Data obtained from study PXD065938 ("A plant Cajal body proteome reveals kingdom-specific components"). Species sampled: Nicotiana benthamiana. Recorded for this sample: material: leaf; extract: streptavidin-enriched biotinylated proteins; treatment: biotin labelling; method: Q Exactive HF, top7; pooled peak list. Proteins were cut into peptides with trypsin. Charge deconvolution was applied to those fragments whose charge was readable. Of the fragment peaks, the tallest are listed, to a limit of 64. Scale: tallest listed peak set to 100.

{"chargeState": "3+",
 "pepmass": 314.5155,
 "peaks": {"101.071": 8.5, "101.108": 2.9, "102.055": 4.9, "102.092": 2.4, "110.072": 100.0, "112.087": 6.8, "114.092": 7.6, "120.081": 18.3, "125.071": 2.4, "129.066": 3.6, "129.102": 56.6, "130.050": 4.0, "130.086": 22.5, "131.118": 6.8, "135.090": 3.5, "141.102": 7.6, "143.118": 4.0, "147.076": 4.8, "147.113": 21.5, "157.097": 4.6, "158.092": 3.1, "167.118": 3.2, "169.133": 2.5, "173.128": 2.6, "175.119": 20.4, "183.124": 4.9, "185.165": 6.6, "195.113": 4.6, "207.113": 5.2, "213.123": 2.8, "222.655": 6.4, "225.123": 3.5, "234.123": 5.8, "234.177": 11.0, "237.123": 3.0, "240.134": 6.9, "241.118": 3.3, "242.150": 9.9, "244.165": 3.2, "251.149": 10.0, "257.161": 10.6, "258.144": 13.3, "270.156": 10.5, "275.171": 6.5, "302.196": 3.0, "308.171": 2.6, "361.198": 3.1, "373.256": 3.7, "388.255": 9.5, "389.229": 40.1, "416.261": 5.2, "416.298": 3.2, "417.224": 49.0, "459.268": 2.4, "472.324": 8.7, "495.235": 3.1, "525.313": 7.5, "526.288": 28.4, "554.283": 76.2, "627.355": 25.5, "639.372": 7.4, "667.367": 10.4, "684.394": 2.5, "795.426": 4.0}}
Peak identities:
147.113 y1 +K
275.171 y2 +Q
388.255 y3 +I
525.313 y4 +H
183.124 b1 +(+26)-R
270.156 b2 +S
417.224 b3 +F
554.283 b4 +H
667.367 b5 +I
795.426 b6 +Q
129.102 y1-H2O
130.086 y1-NH3
257.161 y2-H2O
258.144 y2-NH3
389.229 a3
526.288 a4
639.372 a5
242.150 int(IQ)
251.149 int(HI)
101.071 Q immonium
101.108 K immonium
110.072 H immonium
112.087 R-NH3 immonium
120.081 F immonium
Peptide matches:
#1 (+26)-RSFHIQK 45%
#2 (+26)-RSFHLQK 40%
Observed mass: 940.525 Da